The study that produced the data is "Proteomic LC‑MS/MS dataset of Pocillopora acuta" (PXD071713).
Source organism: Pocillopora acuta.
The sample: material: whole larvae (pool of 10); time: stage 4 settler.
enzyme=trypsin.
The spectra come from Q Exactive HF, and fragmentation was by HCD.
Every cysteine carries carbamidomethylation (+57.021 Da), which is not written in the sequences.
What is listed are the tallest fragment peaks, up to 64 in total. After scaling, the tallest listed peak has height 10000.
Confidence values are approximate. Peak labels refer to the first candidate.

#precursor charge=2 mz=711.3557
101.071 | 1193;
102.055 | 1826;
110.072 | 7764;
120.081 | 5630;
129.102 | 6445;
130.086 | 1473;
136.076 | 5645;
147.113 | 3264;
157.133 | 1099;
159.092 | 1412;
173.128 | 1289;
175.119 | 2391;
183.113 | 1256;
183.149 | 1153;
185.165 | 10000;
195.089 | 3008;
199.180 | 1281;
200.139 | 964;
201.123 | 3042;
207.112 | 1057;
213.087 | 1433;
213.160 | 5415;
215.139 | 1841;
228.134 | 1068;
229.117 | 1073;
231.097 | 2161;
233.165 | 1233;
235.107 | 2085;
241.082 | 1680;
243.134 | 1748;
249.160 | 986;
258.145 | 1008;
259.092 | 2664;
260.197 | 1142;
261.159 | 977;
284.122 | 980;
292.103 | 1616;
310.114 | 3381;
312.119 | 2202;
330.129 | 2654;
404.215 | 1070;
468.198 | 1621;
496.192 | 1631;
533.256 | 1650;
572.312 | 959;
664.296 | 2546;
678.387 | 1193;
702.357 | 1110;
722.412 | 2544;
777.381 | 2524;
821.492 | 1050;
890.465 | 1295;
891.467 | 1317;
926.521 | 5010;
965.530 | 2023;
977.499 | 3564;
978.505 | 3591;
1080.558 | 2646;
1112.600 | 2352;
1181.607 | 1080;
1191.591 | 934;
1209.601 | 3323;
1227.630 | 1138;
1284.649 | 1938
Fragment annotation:
175.119 → y1 +R
926.521 → y7
1112.600 → y8 +W
1227.630 → y9 +D
1284.649 → y10 +G
195.089 → b2 +HG
310.114 → b3 +D
496.192 → b4 +W
292.103 → b3-H2O
468.198 → a4
702.357 → precursor-H2O++
101.071 → immonium Q
110.072 → immonium H
159.092 → immonium W
Leading candidate: HGDWPWQVQLR
Confidence: very strong, 99%
Mods: none; Chemical formula: C66H92N20O16; Error: -2.2 ppm; Matched intensity: 24%; Bond coverage: 5 of 10; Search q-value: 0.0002; Residues whose order the peaks leave open: P5-L10